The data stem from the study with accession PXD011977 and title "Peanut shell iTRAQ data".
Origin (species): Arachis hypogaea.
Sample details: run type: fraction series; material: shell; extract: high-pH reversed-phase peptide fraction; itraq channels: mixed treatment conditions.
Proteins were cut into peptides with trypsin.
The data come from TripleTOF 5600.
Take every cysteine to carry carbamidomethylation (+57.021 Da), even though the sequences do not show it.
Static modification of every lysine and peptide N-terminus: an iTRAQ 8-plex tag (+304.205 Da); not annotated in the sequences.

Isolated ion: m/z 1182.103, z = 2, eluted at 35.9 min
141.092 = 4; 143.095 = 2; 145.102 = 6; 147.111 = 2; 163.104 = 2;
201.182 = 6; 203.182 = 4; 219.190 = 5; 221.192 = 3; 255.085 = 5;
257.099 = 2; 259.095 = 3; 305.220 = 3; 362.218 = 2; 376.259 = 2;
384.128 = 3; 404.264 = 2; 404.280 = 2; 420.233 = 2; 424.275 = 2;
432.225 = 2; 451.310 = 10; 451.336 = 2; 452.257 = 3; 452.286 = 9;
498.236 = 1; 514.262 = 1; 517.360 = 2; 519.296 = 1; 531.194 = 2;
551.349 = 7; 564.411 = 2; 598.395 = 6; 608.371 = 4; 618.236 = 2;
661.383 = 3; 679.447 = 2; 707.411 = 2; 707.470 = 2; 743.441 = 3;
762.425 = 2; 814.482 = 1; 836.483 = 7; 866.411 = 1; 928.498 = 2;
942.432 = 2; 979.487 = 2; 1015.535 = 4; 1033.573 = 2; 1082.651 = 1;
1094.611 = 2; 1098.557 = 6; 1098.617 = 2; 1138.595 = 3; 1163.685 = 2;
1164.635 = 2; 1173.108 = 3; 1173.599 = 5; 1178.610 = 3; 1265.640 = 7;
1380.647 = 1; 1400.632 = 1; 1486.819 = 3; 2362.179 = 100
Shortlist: {"FVGVEFDSYSNSEFK": "99%"}
PTMs: only the fixed ones
Chemical formula: C95[13C]14H159N23[15N]2O33
Monoisotopic mass: 2362.1943 Da
Backbone bonds with an ion: 11 of 14
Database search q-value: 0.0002
Fragment assignments:
- 451.310: y1
- 598.395: y2
- 928.498: y5
- 1015.535: y6
- 1178.610: y7
- 1265.640: y8
- 1380.647: y9
- 452.286: b1
- 551.349: b2
- 608.371: b3
- 836.483: b5
- 1098.557: b7
- 1173.108: precursor-H2O²⁺
- 1173.599: precursor-NH3²⁺